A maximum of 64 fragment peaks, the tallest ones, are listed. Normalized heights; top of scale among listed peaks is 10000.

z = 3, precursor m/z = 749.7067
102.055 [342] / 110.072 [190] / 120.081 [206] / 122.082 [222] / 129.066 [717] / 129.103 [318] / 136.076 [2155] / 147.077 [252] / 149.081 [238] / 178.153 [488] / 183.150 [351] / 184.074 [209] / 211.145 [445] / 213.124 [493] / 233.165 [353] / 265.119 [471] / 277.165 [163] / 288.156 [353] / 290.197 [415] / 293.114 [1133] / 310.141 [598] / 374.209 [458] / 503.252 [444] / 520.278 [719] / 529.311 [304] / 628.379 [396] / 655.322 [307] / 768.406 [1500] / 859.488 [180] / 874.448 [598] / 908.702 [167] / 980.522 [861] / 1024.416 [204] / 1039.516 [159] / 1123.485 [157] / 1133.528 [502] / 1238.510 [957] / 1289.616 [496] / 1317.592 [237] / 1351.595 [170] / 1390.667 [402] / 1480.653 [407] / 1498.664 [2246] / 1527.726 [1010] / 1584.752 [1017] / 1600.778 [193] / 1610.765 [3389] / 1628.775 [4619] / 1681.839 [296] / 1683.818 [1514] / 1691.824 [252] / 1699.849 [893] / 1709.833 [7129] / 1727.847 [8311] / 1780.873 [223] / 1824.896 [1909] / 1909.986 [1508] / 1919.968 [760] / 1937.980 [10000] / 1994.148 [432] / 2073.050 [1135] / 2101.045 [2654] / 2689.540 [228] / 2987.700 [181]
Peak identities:
E immonium	102.055
H immonium	110.072
y1-H2O+	129.066
Y immonium	136.076
y1+	147.077
internal PI-CO	183.150
internal PI	211.145
y2+	310.141
internal PIY	374.209
y4+	520.278
b5+	529.311
b6+	628.379
b8+	874.448
b11+	1133.528
b13+	1289.616
b14+	1390.667
b15+	1527.726
a16+	1600.778
b16-H2O+	1610.765
b16+	1628.775
a17+	1699.849
b17-H2O+	1709.833
b17+	1727.847
b18+	1824.896
a19+	1909.986
b19-H2O+	1919.968
b19+	1937.980
a20+	2073.050
b20+	2101.045
Possible peptides: {"RTTGIVMDSGDGVTHTVPIYE-(amid)": "99%"}
Mods: amidation on the C-terminus
Chemical formula: C96H155N27O33S
Matched intensity: 75%

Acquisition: Sample species: Homo sapiens. Recorded for this sample: strain: HCT116; material: colon cancer cells. Digestion enzyme: none used. Analysis was carried out on Orbitrap Fusion Lumos.